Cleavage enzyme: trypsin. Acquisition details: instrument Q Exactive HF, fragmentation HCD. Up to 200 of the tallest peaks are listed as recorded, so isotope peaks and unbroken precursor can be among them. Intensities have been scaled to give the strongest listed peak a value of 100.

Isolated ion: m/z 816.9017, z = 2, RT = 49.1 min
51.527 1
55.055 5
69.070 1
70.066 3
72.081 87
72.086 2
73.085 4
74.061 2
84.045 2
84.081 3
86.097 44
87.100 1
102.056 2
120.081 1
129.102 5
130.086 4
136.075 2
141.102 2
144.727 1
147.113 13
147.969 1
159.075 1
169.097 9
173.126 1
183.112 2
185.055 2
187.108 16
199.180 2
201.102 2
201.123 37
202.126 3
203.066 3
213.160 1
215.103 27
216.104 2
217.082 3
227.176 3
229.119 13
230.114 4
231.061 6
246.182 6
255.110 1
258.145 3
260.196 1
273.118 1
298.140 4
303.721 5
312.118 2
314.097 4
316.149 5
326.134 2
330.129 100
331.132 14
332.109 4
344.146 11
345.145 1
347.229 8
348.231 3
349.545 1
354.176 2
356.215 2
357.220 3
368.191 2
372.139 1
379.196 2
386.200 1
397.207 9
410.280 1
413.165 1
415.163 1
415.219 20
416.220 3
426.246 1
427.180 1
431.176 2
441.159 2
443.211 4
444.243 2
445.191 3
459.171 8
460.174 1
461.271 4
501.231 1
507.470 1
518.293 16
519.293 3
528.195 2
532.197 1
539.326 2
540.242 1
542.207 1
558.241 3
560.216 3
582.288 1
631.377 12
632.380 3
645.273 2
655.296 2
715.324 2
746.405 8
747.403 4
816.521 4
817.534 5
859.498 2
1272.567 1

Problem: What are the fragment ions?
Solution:
147.113	y1
246.182	y2
347.229	y3
461.271	y4
518.293	y5
631.377	y6
746.405	y7
215.103	b2
330.129	b3
443.211	b4
558.241	b5
645.273	b6
129.102	y1-H2O
130.086	y1-NH3
444.243	y4-NH3
312.118	b3-H2O
187.108	a2
415.219	a4
183.112	internal TV-H2O
185.055	internal DS-H2O
201.123	internal TV
203.066	internal DS
217.082	internal SE
229.119	internal DI
231.061	internal DD
255.110	internal GNT-H2O
273.118	internal GNT
298.140	internal IDS-H2O
314.097	internal DSE-H2O
316.149	internal IDS
332.109	internal DSE
344.146	internal DDI
386.200	internal LGNT
431.176	internal DIDS
445.191	internal IDSE
459.171	internal DDID
72.081	immonium V
74.061	immonium T
84.045	immonium E-H2O
84.081	immonium K-NH3
86.097	immonium L/I
102.056	immonium E
73.085	immonium V iso1
87.100	immonium L/I iso1
202.126	internal TV iso1
216.104	b2 iso1
331.132	b3 iso1
348.231	y3 iso1
416.220	a4 iso1
460.174	internal DDID iso1
519.293	y5 iso1
632.380	y6 iso1
747.403	y7 iso1

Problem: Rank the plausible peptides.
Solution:
1. VDDIDSEIDLGNTVK	99%

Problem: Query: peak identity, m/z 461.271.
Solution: The m/z 461.271 peak is y4, meaning the last 4 residues (NTVK), charge 1+.

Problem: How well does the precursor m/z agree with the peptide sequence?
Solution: Calc. m/z 816.9018, error -0.1 ppm.